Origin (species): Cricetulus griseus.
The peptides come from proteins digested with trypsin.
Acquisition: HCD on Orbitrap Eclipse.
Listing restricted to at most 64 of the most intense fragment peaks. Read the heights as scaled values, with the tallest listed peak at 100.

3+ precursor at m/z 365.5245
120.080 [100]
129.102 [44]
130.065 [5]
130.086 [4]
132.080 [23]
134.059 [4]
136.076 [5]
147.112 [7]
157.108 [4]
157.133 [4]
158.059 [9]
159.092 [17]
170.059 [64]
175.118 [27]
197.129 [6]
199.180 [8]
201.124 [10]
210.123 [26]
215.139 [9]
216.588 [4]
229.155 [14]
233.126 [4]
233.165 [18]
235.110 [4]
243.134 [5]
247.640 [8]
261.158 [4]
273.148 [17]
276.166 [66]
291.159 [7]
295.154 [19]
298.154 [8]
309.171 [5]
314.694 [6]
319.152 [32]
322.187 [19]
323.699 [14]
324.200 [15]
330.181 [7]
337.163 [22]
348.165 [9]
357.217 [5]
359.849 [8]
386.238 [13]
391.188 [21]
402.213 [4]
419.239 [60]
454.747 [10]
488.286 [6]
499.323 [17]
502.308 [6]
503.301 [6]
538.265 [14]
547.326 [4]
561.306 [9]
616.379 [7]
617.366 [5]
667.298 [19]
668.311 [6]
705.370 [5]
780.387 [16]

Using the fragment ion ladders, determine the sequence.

Precursor m/z = 365.5245, charge = 3+, neutral mass = 1093.552 Da.

For the y series, read from the C-terminus and start from water plus a proton (19.018):
y1 175.118: +156.100 = R
y2 276.166: +101.048 = T
y3 391.188: +115.022 = D
y4 538.265: +147.077 = F
y5 667.298: +129.033 = E
y6 780.387: +113.089 = L/I
What is left from the last y ion to MH+: 314.17 = a mass that would fit K + W

Result: (314.17 Da)LEFDTR, incomplete where a mass is shown. Mass does not tell L from I, so L stands for either.

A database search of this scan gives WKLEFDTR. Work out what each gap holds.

The gap of 314.17 is WK, calculated 314.174.
Total: 1093.556 Da calculated, 1093.552 Da from the precursor.

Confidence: 99%
Marked peaks:
mz,ion
120.08,immonium F
157.11,y(1)-H2O
159.09,immonium W
175.12,y(1)
276.17,y(2)
298.15,b(2)-NH3
359.85,precursor-NH3³⁺
391.19,y(3)
454.75,y(7)²⁺
538.27,y(4)
667.30,y(5)
780.39,y(6)